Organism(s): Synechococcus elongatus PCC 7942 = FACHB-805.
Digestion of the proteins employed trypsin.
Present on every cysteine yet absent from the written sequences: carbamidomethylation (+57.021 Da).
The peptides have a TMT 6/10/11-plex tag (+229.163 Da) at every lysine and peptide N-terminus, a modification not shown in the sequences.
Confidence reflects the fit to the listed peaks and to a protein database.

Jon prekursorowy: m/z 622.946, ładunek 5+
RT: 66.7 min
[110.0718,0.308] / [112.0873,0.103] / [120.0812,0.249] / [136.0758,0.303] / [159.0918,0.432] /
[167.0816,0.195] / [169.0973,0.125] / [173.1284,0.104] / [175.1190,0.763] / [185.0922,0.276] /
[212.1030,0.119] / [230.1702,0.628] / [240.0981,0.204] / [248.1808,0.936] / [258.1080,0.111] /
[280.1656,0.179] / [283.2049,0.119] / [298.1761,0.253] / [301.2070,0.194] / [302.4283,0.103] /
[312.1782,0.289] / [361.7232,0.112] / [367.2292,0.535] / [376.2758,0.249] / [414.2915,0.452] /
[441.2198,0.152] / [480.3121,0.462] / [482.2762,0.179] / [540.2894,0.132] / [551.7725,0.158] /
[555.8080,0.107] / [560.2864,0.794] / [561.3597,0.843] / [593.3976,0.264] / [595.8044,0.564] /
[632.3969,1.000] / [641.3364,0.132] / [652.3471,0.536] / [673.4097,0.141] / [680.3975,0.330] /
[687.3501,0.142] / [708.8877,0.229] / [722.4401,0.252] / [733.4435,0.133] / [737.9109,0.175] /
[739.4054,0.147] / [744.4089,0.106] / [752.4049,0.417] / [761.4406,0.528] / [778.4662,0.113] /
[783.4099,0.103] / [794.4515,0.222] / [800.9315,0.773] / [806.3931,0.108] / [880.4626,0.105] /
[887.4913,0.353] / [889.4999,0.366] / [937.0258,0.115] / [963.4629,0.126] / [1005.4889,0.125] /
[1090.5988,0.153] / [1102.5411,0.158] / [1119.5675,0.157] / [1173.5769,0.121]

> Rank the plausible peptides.
HLLETGTEQVWLDLRPIPAATVEHR
Est. probability: 0.99

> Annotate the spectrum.
110.0718: H immonium, 112.0873: R-NH3 immonium, 159.0918: W immonium, 175.1190: y(1), 230.1702: intact tag, 312.1782: y(2), 361.7232: b(4)++, 367.2292: b(1), 441.2198: y(3), 480.3121: b(2), 482.2762: b(7)-H2O++, 540.2894: y(4), 555.8080: b(8)++, 593.3976: b(3), 641.3364: y(5), 680.3975: y(12)++, 722.4401: b(4), 737.9109: y(13)++, 783.4099: y(7), 794.4515: y(14)++, 880.4626: y(8), 887.4913: y(15)++, 937.0258: y(16)++, 1090.5988: y(10)

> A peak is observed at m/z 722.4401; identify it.
Peak at m/z 722.4401, assigned b(4): the first 4 residues (HLLE), charge 1+.

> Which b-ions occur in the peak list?
b1, b2, b3, b4 and b8.